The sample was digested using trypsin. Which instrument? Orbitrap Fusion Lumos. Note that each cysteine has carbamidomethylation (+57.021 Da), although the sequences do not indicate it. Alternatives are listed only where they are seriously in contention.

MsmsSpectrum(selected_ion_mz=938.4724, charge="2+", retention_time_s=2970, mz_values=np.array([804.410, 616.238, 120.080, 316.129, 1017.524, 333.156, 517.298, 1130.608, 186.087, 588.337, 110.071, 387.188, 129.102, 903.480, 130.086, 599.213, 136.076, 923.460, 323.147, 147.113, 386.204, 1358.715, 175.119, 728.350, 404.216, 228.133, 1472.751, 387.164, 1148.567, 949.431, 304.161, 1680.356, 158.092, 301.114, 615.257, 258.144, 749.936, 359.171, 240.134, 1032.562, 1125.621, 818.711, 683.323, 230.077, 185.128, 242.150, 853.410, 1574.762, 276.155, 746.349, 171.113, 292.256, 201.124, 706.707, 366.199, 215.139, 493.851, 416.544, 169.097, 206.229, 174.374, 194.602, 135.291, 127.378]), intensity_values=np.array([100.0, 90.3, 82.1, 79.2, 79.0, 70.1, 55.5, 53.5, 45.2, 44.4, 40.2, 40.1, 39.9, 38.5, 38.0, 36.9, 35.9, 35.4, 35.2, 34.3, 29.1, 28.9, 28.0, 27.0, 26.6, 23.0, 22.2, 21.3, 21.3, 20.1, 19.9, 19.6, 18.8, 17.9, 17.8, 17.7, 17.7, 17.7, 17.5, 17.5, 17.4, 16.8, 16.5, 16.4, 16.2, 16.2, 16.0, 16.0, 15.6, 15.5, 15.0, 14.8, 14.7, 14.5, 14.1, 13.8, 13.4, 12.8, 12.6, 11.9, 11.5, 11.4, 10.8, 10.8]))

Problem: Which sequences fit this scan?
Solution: QGFANDLINVSEALQEK (99%)

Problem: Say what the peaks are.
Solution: 120.080 -> immonium F, 129.102 -> y1-H2O, 130.086 -> y1-NH3, 147.113 -> y1, 158.092 -> a2, 185.128 -> internal AL, 186.087 -> b2, 228.133 -> internal IN, 230.077 -> internal ND, 242.150 -> internal LQ, 258.144 -> y2-H2O, 276.155 -> y2, 301.114 -> internal AND, 316.129 -> b3-NH3, 333.156 -> b3, 386.204 -> y3-H2O, 387.164 -> b4-NH3, 387.188 -> y3-NH3, 404.216 -> y3, 517.298 -> y4, 588.337 -> y5, 615.257 -> b6-H2O, 616.238 -> b6-NH3, 746.349 -> b7, 804.410 -> y7, 903.480 -> y8, 1017.524 -> y9, 1130.608 -> y10, 1358.715 -> y12, 1472.751 -> b14

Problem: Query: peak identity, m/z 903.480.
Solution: The identity of the m/z 903.480 peak is y8: the last 8 residues (VSEALQEK), charge 1+.

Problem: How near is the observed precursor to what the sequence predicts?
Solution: Calculated m/z 938.4760 implies an error of -3.8 ppm.